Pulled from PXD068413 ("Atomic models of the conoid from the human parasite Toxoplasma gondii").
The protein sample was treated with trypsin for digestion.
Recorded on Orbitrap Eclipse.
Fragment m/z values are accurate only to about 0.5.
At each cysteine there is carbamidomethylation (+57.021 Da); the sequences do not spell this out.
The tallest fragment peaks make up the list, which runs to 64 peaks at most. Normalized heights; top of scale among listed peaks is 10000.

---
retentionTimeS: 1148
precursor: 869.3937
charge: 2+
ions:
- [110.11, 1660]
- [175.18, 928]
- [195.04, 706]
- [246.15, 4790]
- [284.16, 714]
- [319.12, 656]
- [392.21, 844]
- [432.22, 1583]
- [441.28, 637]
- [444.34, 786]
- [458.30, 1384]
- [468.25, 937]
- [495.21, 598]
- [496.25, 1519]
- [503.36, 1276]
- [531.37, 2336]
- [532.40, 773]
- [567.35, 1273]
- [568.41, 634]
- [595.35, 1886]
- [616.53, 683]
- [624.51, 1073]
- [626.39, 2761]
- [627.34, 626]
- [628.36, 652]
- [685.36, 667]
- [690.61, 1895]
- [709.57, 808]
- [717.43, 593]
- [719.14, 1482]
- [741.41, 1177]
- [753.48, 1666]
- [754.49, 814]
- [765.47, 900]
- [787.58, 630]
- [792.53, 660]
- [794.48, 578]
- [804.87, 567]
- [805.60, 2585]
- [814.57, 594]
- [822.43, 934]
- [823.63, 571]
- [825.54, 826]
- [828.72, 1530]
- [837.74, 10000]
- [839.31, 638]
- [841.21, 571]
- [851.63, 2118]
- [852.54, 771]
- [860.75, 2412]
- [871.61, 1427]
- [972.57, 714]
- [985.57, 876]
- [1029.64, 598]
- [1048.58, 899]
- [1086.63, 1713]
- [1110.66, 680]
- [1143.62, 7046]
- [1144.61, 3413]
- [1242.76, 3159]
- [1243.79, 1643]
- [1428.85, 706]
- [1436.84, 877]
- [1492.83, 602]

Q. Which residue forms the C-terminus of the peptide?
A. That is arginine (R).

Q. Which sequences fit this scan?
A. GPM[Oxidation]GHVGGGTGGMPAPDAR
Confidence: near certain, 99%

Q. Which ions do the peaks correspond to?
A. 110.11 [imm(H)]; 175.18 [y1]; 246.15 [y2]; 284.16 [b3-H2O]; 441.28 [y4-NH3]; 458.30 [y4]; 468.25 [a5]; 496.25 [b5]; 567.35 [a6]; 595.35 [b6]; 624.51 [a7]; 626.39 [y6]; 627.34 [y6 isotope]; 690.61 [y15 2+]; 709.57 [b8]; 719.14 [y16 2+]; 792.53 [y17 2+]; 814.57 [y8]; 841.21 [y18 2+]; 860.75 [prec-H2O 2+]; 871.61 [y9]; 972.57 [y10]; 1029.64 [y11]; 1086.63 [y12]; 1143.62 [y13]; 1144.61 [y13 isotope]; 1242.76 [y14]; 1243.79 [y14 isotope]; 1436.84 [y16]; 1492.83 [b17]

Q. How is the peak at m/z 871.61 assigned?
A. Peak m/z 871.61 -> y9: the last 9 residues (GGMPAPDAR), charge 1+.

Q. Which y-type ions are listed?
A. y1, y2, y4, y6, y8, y9, y10, y11, y12, y13, y14, y15, y16, y17 and y18.